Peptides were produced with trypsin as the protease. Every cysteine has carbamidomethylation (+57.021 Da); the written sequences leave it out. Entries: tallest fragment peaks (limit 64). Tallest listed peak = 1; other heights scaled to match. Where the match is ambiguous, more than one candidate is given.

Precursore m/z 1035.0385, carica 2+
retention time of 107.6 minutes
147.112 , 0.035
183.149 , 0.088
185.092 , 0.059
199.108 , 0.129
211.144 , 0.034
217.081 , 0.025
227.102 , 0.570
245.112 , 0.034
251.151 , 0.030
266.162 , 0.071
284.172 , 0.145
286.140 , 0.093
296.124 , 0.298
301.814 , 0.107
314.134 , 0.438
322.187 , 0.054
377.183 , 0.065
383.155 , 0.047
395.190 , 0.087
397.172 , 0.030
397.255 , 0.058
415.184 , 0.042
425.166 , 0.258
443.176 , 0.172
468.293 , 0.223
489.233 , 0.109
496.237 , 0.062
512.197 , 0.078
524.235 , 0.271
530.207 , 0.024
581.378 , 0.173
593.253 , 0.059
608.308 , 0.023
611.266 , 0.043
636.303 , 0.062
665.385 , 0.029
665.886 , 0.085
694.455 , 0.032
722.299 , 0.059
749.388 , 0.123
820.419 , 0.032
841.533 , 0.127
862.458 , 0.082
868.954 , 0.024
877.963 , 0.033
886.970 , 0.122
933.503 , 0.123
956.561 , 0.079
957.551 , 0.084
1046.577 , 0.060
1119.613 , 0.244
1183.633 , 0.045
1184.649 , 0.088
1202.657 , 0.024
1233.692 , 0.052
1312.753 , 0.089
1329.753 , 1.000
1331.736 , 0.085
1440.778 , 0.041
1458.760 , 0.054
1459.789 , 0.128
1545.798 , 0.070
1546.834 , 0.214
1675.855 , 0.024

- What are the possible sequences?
  (pyro)-QVSPESEPIYDFIIALHK
Confidence: 0.99

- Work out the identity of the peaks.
  y1 (147.112); y2-H2O (266.162); y2 (284.172); SPE-H2O internal (296.124); SPE internal (314.134); ALH internal (322.187); b4-H2O (377.183); b4 (395.190); y3 (397.255); PESE internal (443.176); y4 (468.293); PIYD internal (489.233); a5 (496.237); b5 (524.235); y5 (581.378); b6-H2O (593.253); b6 (611.266); PIYDF internal (636.303); y11^2 (665.385); y6 (694.455); b7-H2O (722.299); PIYDFI internal (749.388); y7 (841.533); y15-NH3^2 (877.963); y8 (956.561); y9 (1119.613); y11-NH3 (1312.753); y11 (1329.753); y12-H2O (1440.778)